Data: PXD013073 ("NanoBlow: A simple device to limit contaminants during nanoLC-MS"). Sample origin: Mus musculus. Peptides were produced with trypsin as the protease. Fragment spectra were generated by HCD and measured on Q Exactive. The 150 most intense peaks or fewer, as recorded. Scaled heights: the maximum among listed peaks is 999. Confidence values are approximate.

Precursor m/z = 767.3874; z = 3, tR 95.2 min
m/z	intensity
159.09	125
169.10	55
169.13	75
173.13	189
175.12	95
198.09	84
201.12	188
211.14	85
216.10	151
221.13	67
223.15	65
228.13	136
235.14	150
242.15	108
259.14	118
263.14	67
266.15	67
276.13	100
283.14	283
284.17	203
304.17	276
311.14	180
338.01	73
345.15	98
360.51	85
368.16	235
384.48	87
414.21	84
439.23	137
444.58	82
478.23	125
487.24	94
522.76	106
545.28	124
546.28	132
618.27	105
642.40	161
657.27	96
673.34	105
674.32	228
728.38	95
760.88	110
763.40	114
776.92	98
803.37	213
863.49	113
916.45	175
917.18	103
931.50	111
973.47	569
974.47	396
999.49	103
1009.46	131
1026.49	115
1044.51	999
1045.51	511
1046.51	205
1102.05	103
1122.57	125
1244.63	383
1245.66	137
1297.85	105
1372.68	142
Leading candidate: VGFYVNTFQSIAGLEENFHK 0.99
Chemical formula: C107H154N26O31
Error: +5.7 ppm
Matched intensity: 65%
Bond coverage: 10 of 19
Protein match: Myc box-dependent-interacting protein 1 (Bin1, O08539)
Order not shown by the fragments: V1-F3, Y4-F8, S10-I11, N17-F18, H19-K20
Matched peaks: int(SI-28) at 173.13, int(NT-18) at 198.09, int(SI) at 201.12, int(NT) at 216.10, int(YV-28) at 235.14, int(IAG) at 242.15, int(YV) at 263.14, int(FQ) at 276.13, int(FY-28) at 283.14, y2 at 284.17, b3 at 304.17, int(FY) at 311.14, int(GFY) at 368.16, y3-17 at 414.21, int(YVNT) at 478.23, y8^2+ at 487.24, y9^2+ at 522.76, y4 at 545.28, y5 at 674.32, y6 at 803.37, y7 at 916.45, y8 at 973.47, y8 iso1 at 974.47, y9 at 1044.51, y9 iso1 at 1045.51, y9 iso2 at 1046.51, y11 at 1244.63, y12 at 1372.68